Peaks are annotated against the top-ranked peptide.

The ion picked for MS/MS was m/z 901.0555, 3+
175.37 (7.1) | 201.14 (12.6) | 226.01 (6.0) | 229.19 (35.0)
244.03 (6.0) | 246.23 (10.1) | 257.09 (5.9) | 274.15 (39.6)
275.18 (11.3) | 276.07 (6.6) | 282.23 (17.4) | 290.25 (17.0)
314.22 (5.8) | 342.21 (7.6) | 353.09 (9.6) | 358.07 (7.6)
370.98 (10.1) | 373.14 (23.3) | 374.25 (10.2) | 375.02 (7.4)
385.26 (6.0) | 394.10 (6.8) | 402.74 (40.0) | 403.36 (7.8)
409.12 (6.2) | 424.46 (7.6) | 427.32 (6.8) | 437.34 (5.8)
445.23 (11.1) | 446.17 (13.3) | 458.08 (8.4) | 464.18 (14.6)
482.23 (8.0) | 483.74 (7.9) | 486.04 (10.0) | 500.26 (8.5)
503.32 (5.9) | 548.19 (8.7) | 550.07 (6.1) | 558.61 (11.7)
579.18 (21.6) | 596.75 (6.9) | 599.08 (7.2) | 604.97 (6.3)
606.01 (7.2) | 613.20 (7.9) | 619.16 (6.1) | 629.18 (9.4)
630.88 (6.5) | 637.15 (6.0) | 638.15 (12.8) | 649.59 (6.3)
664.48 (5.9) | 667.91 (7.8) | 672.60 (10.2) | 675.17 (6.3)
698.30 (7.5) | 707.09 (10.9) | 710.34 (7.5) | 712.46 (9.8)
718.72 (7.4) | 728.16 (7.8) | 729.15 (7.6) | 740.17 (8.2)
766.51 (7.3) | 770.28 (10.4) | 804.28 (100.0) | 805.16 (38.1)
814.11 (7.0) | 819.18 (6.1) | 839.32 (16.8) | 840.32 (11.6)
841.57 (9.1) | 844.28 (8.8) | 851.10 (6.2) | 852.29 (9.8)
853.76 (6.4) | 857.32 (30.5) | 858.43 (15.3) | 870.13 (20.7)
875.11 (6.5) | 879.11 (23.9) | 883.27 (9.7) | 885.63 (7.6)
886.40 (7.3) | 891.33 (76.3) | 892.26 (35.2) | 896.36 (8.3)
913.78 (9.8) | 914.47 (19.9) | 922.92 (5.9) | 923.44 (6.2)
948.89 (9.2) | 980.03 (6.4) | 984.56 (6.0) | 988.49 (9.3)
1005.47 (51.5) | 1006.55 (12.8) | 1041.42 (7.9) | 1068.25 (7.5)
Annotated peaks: 201.14 a2, 229.19 b2, 290.25 y2, 358.07 b3, 402.74 y6(2+), 445.23 a4, 446.17 y7(2+), 579.18 y4, 707.09 y5, 710.34 b7-H2O, 804.28 y6, 805.16 y6 M+1, 839.32 b8-H2O, 840.32 b8-H2O M+1, 857.32 b8, 858.43 b8 M+1, 891.33 y7, 892.26 y7 M+1, 896.36 b9-H2O, 914.47 b9, 922.92 y16(2+), 988.49 y8-NH3, 1005.47 y8, 1006.55 y8 M+1
Proposed peptide: VEEDGPTEGPTDILDQNSPQC(+57.02)EDR (prob. 99%)
Formula: C108H169N31O48S; Monoisotopic mass: 2700.1457 Da; Precursor mass error: -0.4 ppm; Intensity explained: 47%; Organism: Mus musculus; Order not fixed by the main ion series: V1-E2, D4-E8, P10-Q16, C21-E22, D23-R24

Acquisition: Species of origin: Mus musculus. The study asks which proteins the TP53 target E3 ubiquitin ligase RNF144B controls during suppression of transformation. Oncogene-expressing (E1A and HRas G12V) mouse embryonic fibroblasts carrying a control shRNA against Renilla luciferase or an shRNA against Rnf144b were compared by label-free steady-state proteomics in three biological replicates each. Sample conditions: material: oncogene-expressing (E1A, HRas G12V) mouse embryonic fibroblasts; genotype: control shRNA (Renilla); medium: DMEM with 10% FBS. The protein sample was treated with trypsin for digestion. These are HCD spectra acquired on Orbitrap Eclipse. MS2 resolution: low (0.5 m/z tolerance).